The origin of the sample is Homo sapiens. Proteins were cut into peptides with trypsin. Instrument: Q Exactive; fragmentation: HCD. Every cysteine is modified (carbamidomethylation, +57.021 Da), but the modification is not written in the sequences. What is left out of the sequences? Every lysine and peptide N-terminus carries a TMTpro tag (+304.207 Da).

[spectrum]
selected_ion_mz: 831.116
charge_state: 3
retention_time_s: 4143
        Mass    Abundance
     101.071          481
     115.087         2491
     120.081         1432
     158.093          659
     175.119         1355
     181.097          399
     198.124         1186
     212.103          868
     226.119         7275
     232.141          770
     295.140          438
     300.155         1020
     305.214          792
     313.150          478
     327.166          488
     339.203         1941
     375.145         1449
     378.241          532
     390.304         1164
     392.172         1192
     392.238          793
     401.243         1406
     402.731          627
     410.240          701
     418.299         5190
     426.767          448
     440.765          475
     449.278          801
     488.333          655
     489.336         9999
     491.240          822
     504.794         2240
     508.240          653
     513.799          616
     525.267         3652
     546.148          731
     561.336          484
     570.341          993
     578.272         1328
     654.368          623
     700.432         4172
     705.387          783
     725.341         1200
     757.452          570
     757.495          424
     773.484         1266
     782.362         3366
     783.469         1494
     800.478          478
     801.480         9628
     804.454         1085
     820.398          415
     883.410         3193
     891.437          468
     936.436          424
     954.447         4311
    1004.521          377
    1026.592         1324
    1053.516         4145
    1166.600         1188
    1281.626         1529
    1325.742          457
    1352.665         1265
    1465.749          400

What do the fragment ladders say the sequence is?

The precursor is at m/z 831.116, its charge is 3+, and its neutral mass is 2490.326 Da.

Here is the y series, read from the C-terminus and starting from water plus a proton (19.018):
y1 175.119: +156.101 = R
y2 232.141: +57.022 = G
y3 392.172: +160.031 = C(+57.02)
y4 491.240: +99.068 = V
y5 578.272: +87.032 = S
y6 725.341: +147.069 = F
y7 782.362: +57.021 = G
y8 883.410: +101.048 = T
y9 954.447: +71.037 = A
y10 1053.516: +99.069 = V
y11 1166.600: +113.084 = L/I
y12 1281.626: +115.026 = D
y13 1352.665: +71.039 = A
y14 1465.749: +113.084 = L/I
Remainder from the last y ion to MH+: 1025.58 = a stretch of undetermined residues

The b-ion series, read from the N-terminus, with a start of 1.007 (one proton):
b1 418.299: +417.292 = L/I with the terminal +304.21
b2 489.336: +71.037 = A
b4 700.432: +211.096 = possibly N + P
b5 801.480: +101.048 = T
b7 1026.592: +225.112 = possibly P + Q
b? 1325.742: +299.150 = possibly L/I + W

These steps get as far as LA[211.096]T[225.112]LADLVATGFSVCGR, leaving the gaps open. L stands for leucine or isoleucine, which have the same mass.

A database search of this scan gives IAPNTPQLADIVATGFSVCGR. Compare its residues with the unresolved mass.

PN weighs 211.096, for the gap of 211.096.
PQ weighs 225.111, for the gap of 225.112.
The peptide's calculated mass is 2490.323 Da.

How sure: almost certain, 99%
What each peak is: 175.119 y1, 232.141 y2, 392.172 y3, 491.240 y4, 578.272 y5, 725.341 y6, 782.362 y7, 883.410 y8, 954.447 y9, 1053.516 y10, 1166.600 y11, 1281.626 y12, 1352.665 y13, 1465.749 y14, 418.299 b1, 489.336 b2, 700.432 b4, 801.480 b5, 1026.592 b7, 1325.742 b10, 158.093 y1-NH3, 375.145 y3-NH3, 936.436 y9-H2O, 783.469 b5-H2O, 390.304 a1, 773.484 a5, 198.124 PQ-CO internal, 212.103 PN internal, 226.119 PQ internal, 295.140 PNT-H2O internal, 300.155 LAD internal, 313.150 PNT internal, 327.166 TPQ internal, 339.203 PQL internal, 410.240 PQLA internal, 525.267 PQLAD internal, 101.071 Q immonium, 120.081 F immonium, 305.214 cleaved tag